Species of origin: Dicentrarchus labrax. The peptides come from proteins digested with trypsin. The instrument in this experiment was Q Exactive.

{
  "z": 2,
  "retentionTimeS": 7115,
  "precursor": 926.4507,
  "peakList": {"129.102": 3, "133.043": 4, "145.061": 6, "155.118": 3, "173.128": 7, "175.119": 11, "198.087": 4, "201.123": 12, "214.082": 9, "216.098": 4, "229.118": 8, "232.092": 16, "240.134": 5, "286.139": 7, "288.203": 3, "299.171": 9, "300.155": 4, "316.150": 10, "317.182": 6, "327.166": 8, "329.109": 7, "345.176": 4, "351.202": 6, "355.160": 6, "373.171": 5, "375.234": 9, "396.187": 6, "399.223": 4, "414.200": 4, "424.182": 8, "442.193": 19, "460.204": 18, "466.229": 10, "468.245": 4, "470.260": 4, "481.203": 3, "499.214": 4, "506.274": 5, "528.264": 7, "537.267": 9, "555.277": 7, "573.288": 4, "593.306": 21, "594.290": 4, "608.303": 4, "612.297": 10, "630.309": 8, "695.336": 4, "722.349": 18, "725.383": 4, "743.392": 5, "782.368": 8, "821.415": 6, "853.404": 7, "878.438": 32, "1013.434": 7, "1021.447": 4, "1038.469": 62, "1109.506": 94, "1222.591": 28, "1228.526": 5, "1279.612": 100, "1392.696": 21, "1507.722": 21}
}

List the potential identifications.
SGSIDLGLAC(+57.02)GVESMSLR
Match probability: 0.99
Also possible: -

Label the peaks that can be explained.
1279.61 (y12+) | 1109.51 (y10+) | 1038.47 (y9+) | 878.44 (y8+) | 1222.59 (y11+) | 1392.70 (y13+) | 593.31 (y5+) | 1507.72 (y14+) | 442.19 (b5-H2O+) | 460.20 (b5+) | 722.35 (y6+) | 232.09 (b3+) | 201.12 (int. SI) | 175.12 (y1+) | 612.30 (b7-H2O+) | 316.15 (int. SID) | 375.23 (y3+) | 214.08 (b3-H2O+) | 327.17 (b4-H2O+) | 630.31 (b7+) | 229.12 (int. ID) | 286.14 (int. DLG) | 173.13 (int. SI-CO) | 555.28 (b6-H2O+) | 317.18 (a4+) | 145.06 (b2+) | 821.42 (y7+) | 373.17 (int. GSID) | 743.39 (b8+) | 506.27 (y4+) | 725.38 (b8-H2O+) | 399.22 (int. IDLG) | 345.18 (b4+) | 1021.45 (y9-NH3+) | 573.29 (b6+) | 133.04 (imm C(cam)) | 288.20 (y2+)

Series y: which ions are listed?
y1, y2, y3, y4, y5, y6, y7, y8, y9, y10, y11, y12, y13 and y14.

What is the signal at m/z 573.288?
That peak, m/z 573.288, is b6+: the first 6 residues (SGSIDL), charge 1+.

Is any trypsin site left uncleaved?
None were missed.